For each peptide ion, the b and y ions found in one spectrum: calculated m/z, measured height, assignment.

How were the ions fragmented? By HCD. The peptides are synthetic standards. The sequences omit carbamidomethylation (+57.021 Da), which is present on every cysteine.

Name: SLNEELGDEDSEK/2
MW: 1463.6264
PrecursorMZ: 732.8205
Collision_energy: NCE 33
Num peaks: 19
147.11 7 y1
201.12 29 b2
276.16 5 y2
315.17 13 b3
363.19 20 y3
444.21 9 b4
446.70 1 y8(2+)
478.21 14 y4
511.22 1 y9(2+)
573.25 6 b5
607.26 23 y5
632.76 1 y11(2+)
686.34 1 b6
722.28 14 y6
779.31 100 y7
892.39 65 y8
1021.43 36 y9
1150.47 19 y10
1264.52 28 y11

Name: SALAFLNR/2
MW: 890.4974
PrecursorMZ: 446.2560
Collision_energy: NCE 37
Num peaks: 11
159.08 38 b2
175.12 30 y1
272.16 17 b3
275.16 1 y4(2+)
289.16 12 y2
343.20 2 b4
402.25 26 y3
549.31 71 y4
620.35 100 y5
733.44 34 y6
804.47 1 y7

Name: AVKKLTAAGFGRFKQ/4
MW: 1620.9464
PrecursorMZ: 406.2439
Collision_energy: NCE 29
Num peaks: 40
147.08 17 y1
171.11 44 b2
214.15 1 b4(2+)
270.70 9 b5(2+)
275.17 5 y2
299.21 5 b3
304.17 3 y8(3+)
318.18 5 y5(2+)
321.22 8 b6(2+)
327.85 1 y9(3+)
356.74 5 b7(2+)
361.53 2 y10(3+)
391.72 25 y6(2+)
392.26 2 b8(2+)
400.91 7 b12(3+)
420.23 83 y7(2+)
422.24 3 y3
427.30 11 b4
441.92 12 y12(3+)
449.93 6 b13(3+)
455.75 100 y8(2+)
484.62 86 y13(3+)
491.27 64 y9(2+)
492.63 7 b14(3+)
517.64 23 y14(3+)
540.39 11 b5
541.79 32 y10(2+)
578.34 2 y4
598.33 30 y11(2+)
635.36 36 y5
641.43 8 b6
662.38 38 y12(2+)
712.47 2 b7
726.43 3 y13(2+)
782.43 14 y6
839.45 42 y7
910.49 19 y8
981.53 9 y9
1082.57 8 y10
1195.66 2 y11

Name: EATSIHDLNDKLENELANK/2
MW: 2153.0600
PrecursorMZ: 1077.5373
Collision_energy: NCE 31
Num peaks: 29
147.11 6 y1
261.16 56 y2
332.19 74 y3
445.28 41 y4
502.25 9 b5
574.32 10 y5
639.31 48 b6
688.36 42 y6
754.34 47 b7
758.39 7 y13(2+)
817.41 26 y7
826.92 100 y14(2+)
855.40 9 b15(2+)
867.42 36 b8
883.46 15 y15(2+)
926.97 39 y16(2+)
930.49 31 y8
947.46 9 b17(2+)
977.50 12 y17(2+)
981.46 13 b9
1004.48 30 b18(2+)
1058.58 39 y9
1096.49 35 b10
1173.61 15 y10
1224.59 26 b11
1287.65 26 y11
1400.74 27 y12
1515.76 40 y13
1652.82 14 y14

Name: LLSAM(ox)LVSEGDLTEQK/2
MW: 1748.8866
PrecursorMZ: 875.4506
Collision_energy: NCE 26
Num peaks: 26
147.11 5 y1
227.18 16 b2
275.17 9 y2
314.21 8 b3
385.24 2 b4
404.21 8 y3
505.26 14 y4
532.28 15 b5
618.35 10 y5
645.36 11 b6
683.33 5 y12(2+)
718.85 4 y13(2+)
733.37 4 y6
744.43 12 b7
762.37 5 y14(2+)
790.39 27 y7
818.91 4 y15(2+)
919.44 16 y8
960.51 2 b9
1006.47 100 y9
1105.54 40 y10
1132.56 2 b11
1218.62 20 y11
1365.66 8 y12
1436.69 2 y13
1523.73 7 y14

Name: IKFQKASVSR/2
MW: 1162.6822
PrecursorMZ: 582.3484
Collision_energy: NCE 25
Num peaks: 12
175.12 17 y1
242.19 28 b2
389.25 14 b3
448.25 6 y4
461.76 75 y8(2+)
519.29 40 y5
525.81 67 y9(2+)
645.41 18 b5
647.38 28 y6
716.45 5 b6
775.44 40 y7
922.51 100 y8

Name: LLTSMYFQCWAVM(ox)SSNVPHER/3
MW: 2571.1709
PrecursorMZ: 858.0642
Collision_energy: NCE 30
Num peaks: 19
175.12 14 y1
227.18 34 b2
304.16 3 y2
328.22 8 b3
441.22 3 y3
538.27 100 y4
637.34 9 y5
714.84 2 y12(2+)
751.38 12 y6
794.85 2 y13(2+)
838.42 15 y7
925.45 30 y8
932.42 8 y15(2+)
1013.95 6 y16(2+)
1072.48 27 y9
1171.55 16 y10
1173.51 7 y19(2+)
1242.59 13 y11
1588.70 3 y13